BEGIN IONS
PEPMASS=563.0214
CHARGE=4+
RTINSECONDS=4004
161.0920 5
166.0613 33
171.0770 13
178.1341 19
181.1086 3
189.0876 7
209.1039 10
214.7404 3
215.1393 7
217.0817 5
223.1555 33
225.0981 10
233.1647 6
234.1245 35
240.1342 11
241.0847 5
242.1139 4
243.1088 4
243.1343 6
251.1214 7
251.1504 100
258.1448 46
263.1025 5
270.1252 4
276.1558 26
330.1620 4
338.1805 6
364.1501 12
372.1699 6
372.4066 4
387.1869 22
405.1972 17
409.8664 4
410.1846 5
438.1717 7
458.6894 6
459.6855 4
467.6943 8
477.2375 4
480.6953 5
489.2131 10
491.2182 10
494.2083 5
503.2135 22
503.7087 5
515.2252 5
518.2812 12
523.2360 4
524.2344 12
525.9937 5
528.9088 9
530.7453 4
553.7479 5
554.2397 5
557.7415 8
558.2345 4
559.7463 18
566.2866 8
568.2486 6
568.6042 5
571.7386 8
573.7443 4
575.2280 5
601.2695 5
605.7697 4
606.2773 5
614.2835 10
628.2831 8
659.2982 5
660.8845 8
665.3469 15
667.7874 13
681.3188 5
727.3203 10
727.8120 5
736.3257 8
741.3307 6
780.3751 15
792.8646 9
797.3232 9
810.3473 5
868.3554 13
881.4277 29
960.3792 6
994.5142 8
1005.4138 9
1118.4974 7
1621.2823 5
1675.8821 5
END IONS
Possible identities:
1) LHSTAGNHNDAHLTDFIEEK [firm]
Chemical formula: C96H145N29O34
Theoretical neutral mass: 2248.0509 Da
Precursor error: +2.5 ppm
Intensity explained: 55%
Bond coverage: 12 of 19
Protein's organism: Caenorhabditis elegans
Observed mass: 2248.056 Da
Assignments: int ST-CO (161.09) | int ST-H2O (171.08) | int AH-CO (181.11) | int ST (189.09) | int AH (209.10) | int LT (215.14) | int TD (217.08) | a2 (223.16) | int HS (225.10) | int AGN (243.11) | int IE (243.13) | b2 (251.15) | y2-H2O (258.14) | int DF (263.10) | y2 (276.16) | b3 (338.18) | int TDF (364.15) | y3-H2O (387.19) | y3 (405.20) | int HNDA (438.17) | b10-H2O^2 (515.23) | y4 (518.28) | b10^2 (524.23) | b15^3 (528.91) | b11^2 (559.75) | y9^2 (566.29) | b12^2 (628.28) | y5 (665.35) | b7 (681.32) | y6 (780.38) | b15^2 (792.86) | y7 (881.43) | y8 (994.51) | b11 (1118.50)

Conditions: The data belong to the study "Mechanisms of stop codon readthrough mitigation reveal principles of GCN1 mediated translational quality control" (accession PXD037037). Species listed for the study: Caenorhabditis elegans and Homo sapiens. The proteins had been digested by trypsin. Instrument = Q Exactive HF; fragmentation = HCD.